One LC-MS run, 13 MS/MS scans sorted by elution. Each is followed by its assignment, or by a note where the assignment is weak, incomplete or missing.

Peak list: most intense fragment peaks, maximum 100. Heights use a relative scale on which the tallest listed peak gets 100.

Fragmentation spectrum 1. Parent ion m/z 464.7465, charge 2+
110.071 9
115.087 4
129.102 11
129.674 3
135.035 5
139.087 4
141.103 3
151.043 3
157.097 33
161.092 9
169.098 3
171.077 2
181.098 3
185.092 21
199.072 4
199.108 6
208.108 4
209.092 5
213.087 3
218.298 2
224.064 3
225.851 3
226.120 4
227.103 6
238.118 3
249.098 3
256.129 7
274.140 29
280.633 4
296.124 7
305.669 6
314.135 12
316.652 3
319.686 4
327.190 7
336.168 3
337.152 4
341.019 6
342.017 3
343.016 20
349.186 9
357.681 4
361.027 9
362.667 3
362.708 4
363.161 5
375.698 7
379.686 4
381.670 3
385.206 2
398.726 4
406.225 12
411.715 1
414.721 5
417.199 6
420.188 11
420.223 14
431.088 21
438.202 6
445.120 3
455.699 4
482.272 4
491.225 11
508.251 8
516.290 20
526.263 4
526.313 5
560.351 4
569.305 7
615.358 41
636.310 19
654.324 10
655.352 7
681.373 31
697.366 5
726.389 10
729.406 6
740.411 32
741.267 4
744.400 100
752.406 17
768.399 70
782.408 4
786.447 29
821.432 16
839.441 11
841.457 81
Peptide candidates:
1) SPEVRQAAA (prob. 0.99)
Chemical formula: C38H65N13O14
Calculated monoisotopic mass: 927.4774 Da
Explained intensity: 58%
From protein: Importin-5 (IPO5, O00410)
Position in protein: 918-926
Interpreted peaks: 161.092 = y2 | 516.290 = y5 | 615.358 = y6 | 744.400 = y7 | 841.457 = y8 | 185.092 = b2 | 314.135 = b3 | 569.305 = b5 | 697.366 = b6 | 349.186 = b6++ | 768.399 = b7 | 839.441 = b8 | 420.223 = b8++ | 726.389 = y7-H2O | 296.124 = b3-H2O | 375.698 = b7-H2O++ | 821.432 = b8-H2O | 157.097 = a2 | 740.411 = a7 | 199.108 = internal PE-CO | 209.092 = internal PE-H2O | 227.103 = internal PE | 482.272 = internal PEVR | 681.373 = internal PEVRQA

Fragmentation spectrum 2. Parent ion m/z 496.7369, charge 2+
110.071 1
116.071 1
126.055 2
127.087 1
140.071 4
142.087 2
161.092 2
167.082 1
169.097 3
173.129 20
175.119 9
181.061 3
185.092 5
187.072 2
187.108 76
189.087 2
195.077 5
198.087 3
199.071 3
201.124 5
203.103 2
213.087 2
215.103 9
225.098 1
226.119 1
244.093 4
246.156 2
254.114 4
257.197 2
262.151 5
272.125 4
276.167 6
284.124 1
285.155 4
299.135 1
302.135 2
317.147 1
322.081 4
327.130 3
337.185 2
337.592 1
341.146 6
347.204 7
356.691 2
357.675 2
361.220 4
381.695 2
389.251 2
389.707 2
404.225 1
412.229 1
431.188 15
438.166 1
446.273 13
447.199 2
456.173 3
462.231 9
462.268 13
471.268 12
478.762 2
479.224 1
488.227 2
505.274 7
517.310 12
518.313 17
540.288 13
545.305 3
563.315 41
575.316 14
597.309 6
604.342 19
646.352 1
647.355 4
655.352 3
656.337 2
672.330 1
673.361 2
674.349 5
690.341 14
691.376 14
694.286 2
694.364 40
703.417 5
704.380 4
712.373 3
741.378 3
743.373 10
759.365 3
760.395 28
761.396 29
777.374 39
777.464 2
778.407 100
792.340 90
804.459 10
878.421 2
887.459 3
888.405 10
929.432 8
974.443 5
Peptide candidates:
1) NTSDLDTAR (prob. 0.90)
Chemical formula: C38H65N13O18
Calculated monoisotopic mass: 991.4571 Da
Explained intensity: 12%
From protein: Junction plakoglobin (JUP, P14923)
Position in protein: 195-203
Interpreted peaks: 175.119 = y1 | 246.156 = y2 | 347.204 = y3 | 462.231 = y4 | 575.316 = y5 | 690.341 = y6 | 777.374 = y7 | 878.421 = y8 | 672.330 = y6-H2O | 759.365 = y7-H2O | 198.087 = b2-H2O | 199.071 = b2-NH3 | 488.227 = precursor-NH3++
Probable second peptide in the scan: DVSQTTVSR (2+, m/z 496.76): 215.103 = b2 | 262.151 = y2 | 302.135 = b3 | 361.220 = y3 | 462.268 = y4 | 563.315 = y5 | 691.376 = y6 | 778.407 = y7

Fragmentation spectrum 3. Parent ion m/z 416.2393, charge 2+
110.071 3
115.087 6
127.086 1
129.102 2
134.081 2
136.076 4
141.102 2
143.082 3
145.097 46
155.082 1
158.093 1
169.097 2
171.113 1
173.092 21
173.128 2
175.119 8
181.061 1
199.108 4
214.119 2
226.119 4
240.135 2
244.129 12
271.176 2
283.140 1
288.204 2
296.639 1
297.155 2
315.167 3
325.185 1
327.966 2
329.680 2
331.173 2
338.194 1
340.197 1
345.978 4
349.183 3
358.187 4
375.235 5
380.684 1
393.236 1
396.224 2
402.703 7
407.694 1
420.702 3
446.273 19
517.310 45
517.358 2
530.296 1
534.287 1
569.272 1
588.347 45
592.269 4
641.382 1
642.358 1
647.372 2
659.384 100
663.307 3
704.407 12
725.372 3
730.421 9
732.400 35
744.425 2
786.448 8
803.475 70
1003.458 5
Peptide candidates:
1) TAAAAASIR (prob. 0.99)
Chemical formula: C34H62N12O12
Calculated monoisotopic mass: 830.4610 Da
Explained intensity: 61%
From protein: Sec1 family domain-containing protein 1 (SCFD1, Q8WVM8)
Position in protein: 8-16
Interpreted peaks: 175.119 = y1 | 288.204 = y2 | 375.235 = y3 | 446.273 = y4 | 517.310 = y5 | 588.347 = y6 | 659.384 = y7 | 730.421 = y8 | 173.092 = b2 | 244.129 = b3 | 315.167 = b4 | 158.093 = y1-NH3 | 271.176 = y2-NH3 | 642.358 = y7-NH3 | 155.082 = b2-H2O | 226.119 = b3-H2O | 297.155 = b4-H2O | 145.097 = a2 | 115.087 = internal AA-CO | 143.082 = internal AA | 214.119 = internal AAA

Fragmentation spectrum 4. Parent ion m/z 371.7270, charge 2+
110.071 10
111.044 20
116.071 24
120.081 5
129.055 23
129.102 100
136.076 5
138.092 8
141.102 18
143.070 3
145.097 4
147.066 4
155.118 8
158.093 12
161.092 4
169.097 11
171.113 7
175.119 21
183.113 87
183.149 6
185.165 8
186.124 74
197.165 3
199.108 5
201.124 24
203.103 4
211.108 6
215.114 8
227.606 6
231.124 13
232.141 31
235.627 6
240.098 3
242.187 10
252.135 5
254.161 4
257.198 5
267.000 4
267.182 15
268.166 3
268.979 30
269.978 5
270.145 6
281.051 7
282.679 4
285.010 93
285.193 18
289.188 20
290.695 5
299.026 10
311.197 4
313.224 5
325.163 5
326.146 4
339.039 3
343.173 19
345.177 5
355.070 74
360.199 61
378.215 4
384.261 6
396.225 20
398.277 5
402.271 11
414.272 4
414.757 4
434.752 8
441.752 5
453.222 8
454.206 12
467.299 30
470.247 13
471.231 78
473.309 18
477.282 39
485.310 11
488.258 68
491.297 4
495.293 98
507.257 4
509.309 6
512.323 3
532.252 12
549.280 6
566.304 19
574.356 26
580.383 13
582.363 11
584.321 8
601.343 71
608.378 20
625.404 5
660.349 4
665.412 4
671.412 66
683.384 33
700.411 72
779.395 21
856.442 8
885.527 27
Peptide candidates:
1) APTAIKAA (prob. 0.90)
Chemical formula: C33H59N9O10
Calculated monoisotopic mass: 741.4385 Da
Explained intensity: 11%
From protein: Coatomer subunit beta (COPB1, P53618)
Position in protein: 274-281
Interpreted peaks: 161.092 = y2 | 289.188 = y3 | 402.271 = y4 | 473.309 = y5 | 574.356 = y6 | 671.412 = y7 | 169.097 = b2 | 270.145 = b3 | 582.363 = b6 | 384.261 = y4-H2O | 252.135 = b3-H2O | 282.679 = b6-H2O++ | 141.102 = a2

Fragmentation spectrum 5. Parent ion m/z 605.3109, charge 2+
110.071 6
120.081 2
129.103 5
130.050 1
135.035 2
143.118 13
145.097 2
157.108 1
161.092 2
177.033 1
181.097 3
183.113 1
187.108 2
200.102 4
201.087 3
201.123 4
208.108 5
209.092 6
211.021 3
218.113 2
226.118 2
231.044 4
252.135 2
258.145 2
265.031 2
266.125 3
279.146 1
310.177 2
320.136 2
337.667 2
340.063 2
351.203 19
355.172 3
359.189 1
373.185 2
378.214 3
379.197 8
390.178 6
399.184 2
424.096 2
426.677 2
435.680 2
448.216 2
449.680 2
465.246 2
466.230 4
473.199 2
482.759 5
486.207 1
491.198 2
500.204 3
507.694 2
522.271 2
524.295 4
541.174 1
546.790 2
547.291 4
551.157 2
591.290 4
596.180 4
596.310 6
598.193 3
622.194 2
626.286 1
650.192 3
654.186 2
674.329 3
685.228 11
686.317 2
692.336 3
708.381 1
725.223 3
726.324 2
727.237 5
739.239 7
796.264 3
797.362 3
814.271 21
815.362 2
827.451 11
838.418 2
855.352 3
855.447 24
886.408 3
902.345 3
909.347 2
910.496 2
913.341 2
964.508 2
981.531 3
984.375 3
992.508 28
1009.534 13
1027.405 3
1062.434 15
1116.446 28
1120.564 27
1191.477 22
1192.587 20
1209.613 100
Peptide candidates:
1) RPAAQPSFHQA (prob. 0.99)
Chemical formula: C53H80N18O15
Calculated monoisotopic mass: 1208.6051 Da
Explained intensity: 39%
From protein: BAG family molecular chaperone regulator 3 (BAG3, O95817)
Position in protein: 218-228
Interpreted peaks: 218.113 = y2 | 355.172 = y3 | 524.295 = b5 | 708.381 = b7 | 855.447 = b8 | 992.508 = b9 | 1120.564 = b10 | 200.102 = y2-H2O | 201.087 = y2-NH3 | 797.362 = y7-NH3 | 399.184 = y7-NH3++ | 838.418 = b8-NH3 | 827.451 = a8 | 964.508 = a9 | 596.310 = precursor-H2O++ | 1209.613 = precursor | 110.071 = H immonium | 120.081 = F immonium

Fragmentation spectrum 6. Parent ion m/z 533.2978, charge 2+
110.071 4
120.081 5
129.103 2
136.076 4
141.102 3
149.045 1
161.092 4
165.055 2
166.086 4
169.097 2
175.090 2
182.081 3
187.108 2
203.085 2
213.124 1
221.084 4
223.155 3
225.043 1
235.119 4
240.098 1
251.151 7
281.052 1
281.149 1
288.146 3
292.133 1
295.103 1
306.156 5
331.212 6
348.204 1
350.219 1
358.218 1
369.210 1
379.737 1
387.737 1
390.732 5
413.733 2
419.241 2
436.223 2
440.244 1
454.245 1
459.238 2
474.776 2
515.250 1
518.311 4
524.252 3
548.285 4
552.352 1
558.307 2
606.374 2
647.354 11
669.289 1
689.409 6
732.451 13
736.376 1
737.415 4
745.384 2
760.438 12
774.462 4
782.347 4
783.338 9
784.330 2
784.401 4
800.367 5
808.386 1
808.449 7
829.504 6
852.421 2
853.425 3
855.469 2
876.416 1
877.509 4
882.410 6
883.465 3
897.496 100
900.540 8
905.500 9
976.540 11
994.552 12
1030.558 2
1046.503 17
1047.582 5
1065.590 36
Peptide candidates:
1) APHLVKGAMAA (prob. 0.99)
Chemical formula: C47H80N14O12S
Calculated monoisotopic mass: 1064.5801 Da
Explained intensity: 58%
From protein: Ribosomal protein S6 kinase alpha-3 (RPS6KA3, P51812)
Position in protein: 695-705
Interpreted peaks: 161.092 = y2 | 292.133 = y3 | 548.285 = y6 | 647.354 = y7 | 760.438 = y8 | 897.496 = y9 | 994.552 = y10 | 169.097 = b2 | 306.156 = b3 | 419.241 = b4 | 518.311 = b5 | 774.462 = b8 | 387.737 = b8++ | 905.500 = b9 | 976.540 = b10 | 288.146 = b3-H2O | 141.102 = a2 | 877.509 = a9 | 1065.590 = precursor | 175.090 = internal AM-CO | 203.085 = internal AM | 223.155 = internal HL-CO | 235.119 = internal PH | 251.151 = internal HL | 348.204 = internal PHL | 350.219 = internal HLV | 110.071 = H immonium

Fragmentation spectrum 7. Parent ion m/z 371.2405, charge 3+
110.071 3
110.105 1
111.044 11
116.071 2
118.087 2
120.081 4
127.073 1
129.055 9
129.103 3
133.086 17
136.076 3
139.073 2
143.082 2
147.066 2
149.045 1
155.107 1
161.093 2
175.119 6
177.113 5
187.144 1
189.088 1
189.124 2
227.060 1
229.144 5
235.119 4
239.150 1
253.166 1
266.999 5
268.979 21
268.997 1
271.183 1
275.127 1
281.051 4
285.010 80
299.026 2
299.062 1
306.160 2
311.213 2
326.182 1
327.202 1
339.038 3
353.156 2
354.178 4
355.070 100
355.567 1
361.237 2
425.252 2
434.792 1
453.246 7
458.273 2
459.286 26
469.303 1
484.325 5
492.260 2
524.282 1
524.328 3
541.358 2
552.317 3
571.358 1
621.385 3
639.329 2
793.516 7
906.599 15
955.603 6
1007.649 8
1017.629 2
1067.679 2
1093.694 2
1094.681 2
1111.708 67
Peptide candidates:
1) STIRIPIRR (prob. 0.90)
Chemical formula: C48H90N18O12
Calculated monoisotopic mass: 1110.6986 Da
Explained intensity: 23%
From protein: E3 ubiquitin-protein ligase RLIM (RLIM, Q9NVW2)
Position in protein: 380-388
Interpreted peaks: 175.119 = y1 | 541.358 = y4 | 271.183 = y4++ | 189.088 = b2 | 458.273 = b4 | 571.358 = b5 | 469.303 = b8++ | 524.328 = y4-NH3 | 793.516 = y6-NH3 | 906.599 = y7-NH3 | 1007.649 = y8-NH3 | 161.093 = a2 | 1111.708 = precursor

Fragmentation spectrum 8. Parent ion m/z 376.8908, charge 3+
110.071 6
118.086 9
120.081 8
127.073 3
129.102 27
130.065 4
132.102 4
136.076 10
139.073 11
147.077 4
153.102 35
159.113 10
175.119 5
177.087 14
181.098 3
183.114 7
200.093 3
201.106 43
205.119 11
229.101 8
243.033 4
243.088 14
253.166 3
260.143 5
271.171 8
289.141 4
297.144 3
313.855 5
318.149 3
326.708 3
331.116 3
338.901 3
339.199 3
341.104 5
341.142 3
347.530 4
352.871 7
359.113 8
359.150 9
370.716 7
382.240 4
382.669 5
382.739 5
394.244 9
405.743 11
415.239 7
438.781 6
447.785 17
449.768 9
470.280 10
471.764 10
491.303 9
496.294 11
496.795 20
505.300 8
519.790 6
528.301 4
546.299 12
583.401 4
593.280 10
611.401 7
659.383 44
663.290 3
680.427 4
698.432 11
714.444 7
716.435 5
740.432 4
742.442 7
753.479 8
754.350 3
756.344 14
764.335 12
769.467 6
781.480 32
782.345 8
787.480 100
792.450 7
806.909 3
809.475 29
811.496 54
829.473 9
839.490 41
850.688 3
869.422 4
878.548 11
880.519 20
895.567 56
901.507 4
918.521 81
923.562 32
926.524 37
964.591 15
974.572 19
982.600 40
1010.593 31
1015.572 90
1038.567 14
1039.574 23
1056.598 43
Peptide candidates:
1) IPMKIRNVSA (prob. 0.99)
Chemical formula: C49H89N15O13S
Calculated monoisotopic mass: 1127.6485 Da
Explained intensity: 25%
From protein: Zinc phosphodiesterase ELAC protein 2 (ELAC2, Q9BQ52)
Position in protein: 492-501
Interpreted peaks: 177.087 = y2 | 546.299 = y5 | 659.383 = y6 | 787.480 = y7 | 394.244 = y7++ | 918.521 = y8 | 1015.572 = y9 | 470.280 = b4 | 769.467 = y7-H2O

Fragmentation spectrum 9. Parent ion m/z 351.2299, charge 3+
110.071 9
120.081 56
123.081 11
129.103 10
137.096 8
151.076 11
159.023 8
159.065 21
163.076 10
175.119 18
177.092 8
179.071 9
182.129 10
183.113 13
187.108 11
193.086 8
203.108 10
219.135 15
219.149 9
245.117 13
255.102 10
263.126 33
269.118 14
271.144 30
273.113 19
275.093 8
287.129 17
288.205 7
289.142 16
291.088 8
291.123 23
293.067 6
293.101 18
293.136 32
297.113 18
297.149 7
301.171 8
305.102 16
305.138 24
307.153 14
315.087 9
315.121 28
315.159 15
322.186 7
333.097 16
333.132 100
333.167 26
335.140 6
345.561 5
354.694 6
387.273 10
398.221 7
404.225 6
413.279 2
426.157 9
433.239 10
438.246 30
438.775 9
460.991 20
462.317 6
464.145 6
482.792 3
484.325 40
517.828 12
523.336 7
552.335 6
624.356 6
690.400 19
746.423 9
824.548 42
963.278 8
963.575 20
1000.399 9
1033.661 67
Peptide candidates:
1) QVARIPVIR (prob. 0.90)
Chemical formula: C47H86N16O11
Calculated monoisotopic mass: 1050.6662 Da
Explained intensity: 14%
From protein: Integrin beta-4 (ITGB4, P16144)
Position in protein: 1006-1014
Interpreted peaks: 175.119 = y1 | 288.205 = y2 | 387.273 = y3 | 484.325 = y4 | 824.548 = y7 | 462.317 = y8++ | 438.246 = b4-NH3 | 219.135 = b4-H2O++

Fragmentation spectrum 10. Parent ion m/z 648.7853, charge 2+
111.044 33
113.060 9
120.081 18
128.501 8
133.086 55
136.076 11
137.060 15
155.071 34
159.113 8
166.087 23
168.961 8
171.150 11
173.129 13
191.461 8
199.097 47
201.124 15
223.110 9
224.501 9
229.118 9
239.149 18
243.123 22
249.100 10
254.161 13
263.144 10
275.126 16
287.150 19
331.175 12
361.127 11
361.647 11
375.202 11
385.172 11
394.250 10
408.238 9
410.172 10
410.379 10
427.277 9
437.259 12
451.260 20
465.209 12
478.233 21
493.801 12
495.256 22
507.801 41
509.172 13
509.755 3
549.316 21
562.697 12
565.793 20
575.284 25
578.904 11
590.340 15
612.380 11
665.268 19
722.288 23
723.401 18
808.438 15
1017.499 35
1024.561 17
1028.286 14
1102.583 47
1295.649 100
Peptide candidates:
1) HHQMMGPPGTGF (prob. 0.99)
Chemical formula: C56H81N17O15S2
Calculated monoisotopic mass: 1295.5539 Da
Explained intensity: 17%
From protein: Tensin-1 (TNS1, Q9HBL0)
Position in protein: 1318-1329
Interpreted peaks: 166.087 = y1 | 223.110 = y2 | 478.233 = y5 | 575.284 = y6 | 275.126 = b2 | 665.268 = b5 | 722.288 = b6 | 361.647 = b6++ | 410.172 = b7++ | 385.172 = b3-H2O | 120.081 = F immonium

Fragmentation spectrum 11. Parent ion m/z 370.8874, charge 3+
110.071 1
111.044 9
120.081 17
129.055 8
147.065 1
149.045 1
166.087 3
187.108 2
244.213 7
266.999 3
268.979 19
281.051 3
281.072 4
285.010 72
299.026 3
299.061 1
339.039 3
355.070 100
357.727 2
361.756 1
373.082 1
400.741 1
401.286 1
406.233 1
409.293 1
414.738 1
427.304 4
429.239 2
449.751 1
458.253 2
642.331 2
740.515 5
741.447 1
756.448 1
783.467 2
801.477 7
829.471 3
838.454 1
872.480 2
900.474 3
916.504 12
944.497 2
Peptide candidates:
1) MHEALKLRL (prob. 0.35)
Interpreted peaks: 401.286 = y3 | 110.071 = H immonium

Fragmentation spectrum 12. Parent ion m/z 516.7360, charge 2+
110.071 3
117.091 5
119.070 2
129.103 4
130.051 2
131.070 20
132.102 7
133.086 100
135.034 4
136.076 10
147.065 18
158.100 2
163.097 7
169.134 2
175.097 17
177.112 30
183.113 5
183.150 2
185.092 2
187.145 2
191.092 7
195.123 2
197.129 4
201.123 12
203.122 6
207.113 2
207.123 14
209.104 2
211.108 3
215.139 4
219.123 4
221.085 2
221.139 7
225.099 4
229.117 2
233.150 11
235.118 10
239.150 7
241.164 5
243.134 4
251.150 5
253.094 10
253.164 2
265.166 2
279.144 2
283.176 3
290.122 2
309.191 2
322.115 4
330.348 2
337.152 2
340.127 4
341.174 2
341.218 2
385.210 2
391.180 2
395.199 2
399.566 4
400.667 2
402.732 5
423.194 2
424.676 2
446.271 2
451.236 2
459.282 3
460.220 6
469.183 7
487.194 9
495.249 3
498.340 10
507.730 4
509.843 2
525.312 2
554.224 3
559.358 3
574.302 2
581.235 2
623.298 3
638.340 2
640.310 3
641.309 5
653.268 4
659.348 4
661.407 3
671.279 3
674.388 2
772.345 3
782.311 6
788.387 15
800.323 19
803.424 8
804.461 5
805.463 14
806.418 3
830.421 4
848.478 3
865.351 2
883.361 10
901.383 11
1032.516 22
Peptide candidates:
1) DHSFPSETL (prob. 0.99)
Chemical formula: C45H65N11O17
Calculated monoisotopic mass: 1031.4560 Da
Explained intensity: 18%
From protein: Protein mono-ADP-ribosyltransferase TIPARP (TIPARP, Q7Z3E1)
Position in protein: 139-147
Interpreted peaks: 132.102 = y1 | 233.150 = y2 | 253.094 = b2 | 340.127 = b3 | 487.194 = b4 | 671.279 = b6 | 800.323 = b7 | 400.667 = b7++ | 215.139 = y2-H2O | 322.115 = b3-H2O | 469.183 = b4-H2O | 653.268 = b6-H2O | 782.311 = b7-H2O | 883.361 = b8-H2O | 225.099 = a2 | 507.730 = precursor-H2O++ | 110.071 = H immonium

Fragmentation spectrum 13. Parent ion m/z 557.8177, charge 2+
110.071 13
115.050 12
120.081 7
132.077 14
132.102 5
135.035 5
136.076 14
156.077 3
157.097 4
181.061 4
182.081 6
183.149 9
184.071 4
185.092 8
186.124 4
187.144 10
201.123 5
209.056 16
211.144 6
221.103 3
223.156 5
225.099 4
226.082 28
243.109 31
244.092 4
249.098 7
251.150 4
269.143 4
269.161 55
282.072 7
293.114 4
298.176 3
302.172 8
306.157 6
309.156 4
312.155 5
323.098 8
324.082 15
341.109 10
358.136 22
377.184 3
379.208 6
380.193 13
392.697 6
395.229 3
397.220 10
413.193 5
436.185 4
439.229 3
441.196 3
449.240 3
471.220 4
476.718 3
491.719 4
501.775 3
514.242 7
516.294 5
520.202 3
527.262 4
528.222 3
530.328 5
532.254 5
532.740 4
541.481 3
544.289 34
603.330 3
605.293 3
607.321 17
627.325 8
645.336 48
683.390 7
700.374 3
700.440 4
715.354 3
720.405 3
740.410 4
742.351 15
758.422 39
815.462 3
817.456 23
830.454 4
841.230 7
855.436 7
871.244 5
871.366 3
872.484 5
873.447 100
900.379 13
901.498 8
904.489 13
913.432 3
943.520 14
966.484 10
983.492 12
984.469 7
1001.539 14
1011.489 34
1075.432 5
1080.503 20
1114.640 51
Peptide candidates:
1) LPSPLPAHPSV (prob. 0.90)
Chemical formula: C52H83N13O14
Calculated monoisotopic mass: 1113.6182 Da
Explained intensity: 11%
From protein: Class E basic helix-loop-helix protein 40 (BHLHE40, O14503)
Position in protein: 381-391
Interpreted peaks: 302.172 = y3 | 439.229 = y4 | 607.321 = y6 | 720.405 = y7 | 817.456 = y8 | 904.489 = y9 | 1001.539 = y10 | 211.144 = b2 | 298.176 = b3 | 395.229 = b4 | 183.149 = a2 | 110.071 = H immonium
Probable second peptide in the scan: NQDLTFQHI (2+, m/z 558.28): 132.102 = y1 | 243.109 = b2 | 269.161 = y2 | 358.136 = b3 | 397.220 = y3 | 471.220 = b4 | 544.289 = y4 | 645.336 = y5 | 758.422 = y6 | 873.447 = y7

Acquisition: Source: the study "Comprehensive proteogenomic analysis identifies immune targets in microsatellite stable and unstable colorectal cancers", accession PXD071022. Origin (species): Homo sapiens. Experimental condition: material: primary tumor tissue (colon); clinical group: colorectal adenocarcinoma; extract: HLA class I peptides (W6/32 immunoprecipitation). Peptides analyzed as is, no protease digest. Source instrument: Orbitrap Ascend.